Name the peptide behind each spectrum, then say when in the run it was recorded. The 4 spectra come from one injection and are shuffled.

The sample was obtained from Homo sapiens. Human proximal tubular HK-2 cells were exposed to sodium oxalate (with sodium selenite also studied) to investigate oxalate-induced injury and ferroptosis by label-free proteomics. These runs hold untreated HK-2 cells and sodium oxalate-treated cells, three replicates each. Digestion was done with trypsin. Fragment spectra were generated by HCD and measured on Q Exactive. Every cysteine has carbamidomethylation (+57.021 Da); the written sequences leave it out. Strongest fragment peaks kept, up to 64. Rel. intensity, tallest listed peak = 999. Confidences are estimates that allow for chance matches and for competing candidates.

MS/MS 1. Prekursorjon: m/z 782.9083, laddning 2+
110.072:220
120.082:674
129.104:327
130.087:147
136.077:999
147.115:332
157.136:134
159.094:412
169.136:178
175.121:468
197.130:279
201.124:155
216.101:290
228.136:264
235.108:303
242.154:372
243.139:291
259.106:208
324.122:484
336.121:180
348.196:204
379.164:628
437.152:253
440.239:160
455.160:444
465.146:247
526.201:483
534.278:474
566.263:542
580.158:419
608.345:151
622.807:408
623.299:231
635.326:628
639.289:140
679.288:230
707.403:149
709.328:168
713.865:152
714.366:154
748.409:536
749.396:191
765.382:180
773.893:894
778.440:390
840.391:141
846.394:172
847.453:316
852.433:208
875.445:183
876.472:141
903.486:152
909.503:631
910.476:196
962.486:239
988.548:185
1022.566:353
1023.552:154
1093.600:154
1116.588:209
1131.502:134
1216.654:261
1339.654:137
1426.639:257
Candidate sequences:
* QPDMAIMAVNTFVK, probability 0.99
Assigned peaks: 120.082 = F immonium | 130.087 = y1-NH3 | 147.115 = y1 | 324.122 = b3-NH3 | 455.160 = b4-NH3 | 526.201 = b5-NH3 | 608.345 = y5 | 639.289 = b6-NH3 | 707.403 = y6 | 773.893 = parent-H2O^2 | 778.440 = y7 | 840.391 = b8-H2O | 909.503 = y8 | 1022.566 = y9 | 1093.600 = y10 | 1339.654 = y12
RT (min): 99.6

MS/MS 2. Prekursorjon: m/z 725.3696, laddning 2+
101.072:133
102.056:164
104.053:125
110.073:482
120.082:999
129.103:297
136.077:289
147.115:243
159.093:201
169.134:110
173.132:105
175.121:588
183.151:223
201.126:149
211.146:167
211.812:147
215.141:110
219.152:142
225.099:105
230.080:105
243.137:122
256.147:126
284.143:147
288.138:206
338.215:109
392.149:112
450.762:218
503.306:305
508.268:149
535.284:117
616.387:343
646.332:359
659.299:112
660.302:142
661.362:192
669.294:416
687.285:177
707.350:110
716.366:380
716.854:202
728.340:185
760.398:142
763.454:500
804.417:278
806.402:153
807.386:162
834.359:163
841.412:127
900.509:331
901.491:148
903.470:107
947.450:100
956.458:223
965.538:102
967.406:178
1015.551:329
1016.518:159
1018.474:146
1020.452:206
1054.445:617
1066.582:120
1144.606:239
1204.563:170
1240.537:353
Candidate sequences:
* GTFEDHFLSLQR, probability 0.99
Assigned peaks: 101.072 = Q immonium | 102.056 = E immonium | 110.073 = H immonium | 120.082 = F immonium | 175.121 = y1 | 288.138 = b3-H2O | 392.149 = FED internal | 450.762 = y7^2 | 503.306 = y4 | 508.268 = y8^2 | 616.387 = y5 | 646.332 = y10^2 | 687.285 = b6 | 716.366 = parent-H2O^2 | 716.854 = parent-NH3^2 | 763.454 = y6 | 834.359 = b7 | 900.509 = y7 | 947.450 = b8 | 1015.551 = y8 | 1144.606 = y9
RT (min): 49.6

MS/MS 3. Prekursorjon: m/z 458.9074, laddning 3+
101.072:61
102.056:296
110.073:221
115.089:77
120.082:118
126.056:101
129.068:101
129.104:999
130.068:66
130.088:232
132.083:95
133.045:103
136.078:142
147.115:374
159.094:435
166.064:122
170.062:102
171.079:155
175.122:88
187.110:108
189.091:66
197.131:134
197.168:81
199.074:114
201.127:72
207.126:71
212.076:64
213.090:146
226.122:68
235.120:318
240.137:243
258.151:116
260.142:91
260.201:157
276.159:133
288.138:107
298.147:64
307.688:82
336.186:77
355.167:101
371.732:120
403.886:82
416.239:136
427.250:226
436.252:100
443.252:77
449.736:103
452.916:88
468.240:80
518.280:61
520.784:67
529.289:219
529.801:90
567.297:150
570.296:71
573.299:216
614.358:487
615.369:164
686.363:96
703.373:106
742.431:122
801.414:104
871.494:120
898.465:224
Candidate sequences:
* ESTWEKPQELK, probability 0.99
Assigned peaks: 101.072 = Q immonium | 102.056 = a1 | 129.104 = y1-H2O | 130.088 = y1-NH3 | 147.115 = y1 | 159.094 = W immonium | 189.091 = a2 | 199.074 = b2-H2O | 260.201 = y2 | 307.688 = y5^2 | 355.167 = PQE internal | 371.732 = y6^2 | 427.250 = y7-H2O^2 | 436.252 = y7^2 | 520.784 = y8-NH3^2 | 529.289 = y8^2 | 614.358 = y5 | 871.494 = y7
RT (min): 19.0

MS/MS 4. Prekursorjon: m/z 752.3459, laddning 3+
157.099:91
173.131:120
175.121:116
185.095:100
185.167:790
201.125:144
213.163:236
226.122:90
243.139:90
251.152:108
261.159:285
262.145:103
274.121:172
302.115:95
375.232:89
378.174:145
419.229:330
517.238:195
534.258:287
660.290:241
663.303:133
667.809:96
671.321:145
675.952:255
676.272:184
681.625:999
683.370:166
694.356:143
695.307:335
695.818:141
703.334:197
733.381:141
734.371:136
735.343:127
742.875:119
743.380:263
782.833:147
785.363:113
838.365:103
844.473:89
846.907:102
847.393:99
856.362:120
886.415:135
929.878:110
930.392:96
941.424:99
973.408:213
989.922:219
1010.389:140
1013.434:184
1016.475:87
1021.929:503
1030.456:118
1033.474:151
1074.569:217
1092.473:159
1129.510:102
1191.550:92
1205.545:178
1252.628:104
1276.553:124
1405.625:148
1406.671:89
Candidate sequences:
* VIPSFM(ox)CQAGDFTNHN(deam)GTGGK, probability 0.98
Assigned peaks: 185.167 = a2 | 213.163 = b2 | 261.159 = y3 | 419.229 = y5 | 517.238 = y10^2 | 534.258 = y6 | 671.321 = y7 | 681.625 = y19^3 | 782.833 = y15^2 | 785.363 = y8 | 856.362 = y16^2 | 886.415 = y9 | 929.878 = y17^2 | 973.408 = y18^2 | 1013.434 = y19-NH3^2 | 1021.929 = y19^2 | 1033.474 = y10 | 1205.545 = y12 | 1276.553 = y13
RT (min): 36.9